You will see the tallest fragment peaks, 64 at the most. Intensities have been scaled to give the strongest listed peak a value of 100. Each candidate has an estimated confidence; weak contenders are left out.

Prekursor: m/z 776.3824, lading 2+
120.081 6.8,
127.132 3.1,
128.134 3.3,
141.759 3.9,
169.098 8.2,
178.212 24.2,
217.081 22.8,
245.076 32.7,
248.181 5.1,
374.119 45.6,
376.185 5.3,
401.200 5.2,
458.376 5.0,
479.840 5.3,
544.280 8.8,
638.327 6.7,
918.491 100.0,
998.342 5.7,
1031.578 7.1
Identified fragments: 918.49 y8, 1031.58 y9, 245.08 b2, 374.12 b3, 217.08 a2, 169.10 int. PA, 376.19 int. IFD, 544.28 int. PAIFD, 120.08 Imm-F
Candidate: DEEFLPAIFDLDK
Match probability: 90%
Explained intensity: 78%
Bonds covered: 4 of 12
Residues whose order the peaks leave open: D1-E2, P6-K13

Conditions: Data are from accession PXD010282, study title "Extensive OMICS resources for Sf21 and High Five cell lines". Species in the dataset: Spodoptera frugiperda and Trichoplusia ni. The sample: strain: High Five; material: cells; extract: tryptic peptides, high pH reversed-phase prefractionated; method: MaxQuant Andromeda peak list, HCD FTMS. The protease used was trypsin. Charge deconvolution was applied to those fragments whose charge was readable.